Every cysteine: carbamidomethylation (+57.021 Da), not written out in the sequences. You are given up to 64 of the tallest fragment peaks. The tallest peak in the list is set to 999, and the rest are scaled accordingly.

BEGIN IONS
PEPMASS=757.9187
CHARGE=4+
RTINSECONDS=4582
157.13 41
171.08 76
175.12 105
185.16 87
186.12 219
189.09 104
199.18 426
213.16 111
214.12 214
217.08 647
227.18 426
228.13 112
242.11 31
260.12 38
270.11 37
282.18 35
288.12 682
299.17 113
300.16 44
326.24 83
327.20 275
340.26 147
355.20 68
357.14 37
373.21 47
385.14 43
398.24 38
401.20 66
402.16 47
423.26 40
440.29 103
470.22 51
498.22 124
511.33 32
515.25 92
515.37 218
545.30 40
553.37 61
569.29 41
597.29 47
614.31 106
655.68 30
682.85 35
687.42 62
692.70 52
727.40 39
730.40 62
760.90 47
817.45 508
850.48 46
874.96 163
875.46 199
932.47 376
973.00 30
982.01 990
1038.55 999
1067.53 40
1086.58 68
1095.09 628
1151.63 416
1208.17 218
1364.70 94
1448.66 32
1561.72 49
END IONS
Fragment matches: 175.12 (y1), 185.16 (int. VL-CO), 186.12 (int. NV-CO), 189.09 (a2), 199.18 (int. LL-CO), 213.16 (int. VL), 214.12 (int. NV), 217.08 (b2), 227.18 (int. LL), 228.13 (int. LN), 260.12 (a3), 270.11 (b3-H2O), 288.12 (b3), 299.17 (int. ALN), 300.16 (int. DAL), 326.24 (int. VLL), 327.20 (int. LNV), 340.26 (int. LLI), 355.20 (int. PSLG), 373.21 (a4), 398.24 (int. ALNV), 401.20 (b4), 440.29 (int. LNVL), 498.22 (b5-NH3), 515.25 (b5), 515.37 (y4), 545.30 (y14³⁺), 597.29 (b6-NH3), 614.31 (b6), 682.85 (y12²⁺), 687.42 (y6), 692.70 (y18³⁺), 727.40 (b7), 730.40 (y19³⁺), 760.90 (y13²⁺), 817.45 (y14²⁺), 850.48 (y7), 874.96 (y15²⁺), 875.46 (y15²⁺ isotope), 932.47 (y16²⁺), 973.00 (y17-H2O²⁺), 982.01 (y17²⁺), 1038.55 (y18²⁺), 1067.53 (y9), 1086.58 (y19-NH3²⁺), 1095.09 (y19²⁺), 1151.63 (y20²⁺), 1208.17 (y21²⁺), 1364.70 (y12)
Best candidate: TDALNVLLIIVDDLRPSLGCYGDKLVR, probability 99%
Molecular formula: C134H226N36O41S
Theoretical neutral mass: 3027.6427 Da
Residues whose order the peaks leave open: T1-D2, P16-L18, G19-C20, G22-D23, K24-V26

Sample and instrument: The sample comes from Homo sapiens. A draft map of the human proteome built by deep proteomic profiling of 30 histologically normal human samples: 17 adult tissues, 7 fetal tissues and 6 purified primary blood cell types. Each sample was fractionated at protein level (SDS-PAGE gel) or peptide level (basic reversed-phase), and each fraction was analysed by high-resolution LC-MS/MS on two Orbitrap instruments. Sample conditions: clinical group: histologically normal; time: adult; material: natural killer cells; extract: basic reversed-phase peptide fractionation; method: basic reversed-phase fractionation, LTQ Orbitrap Elite; fraction: 02. Peptides were fragmented with HCD.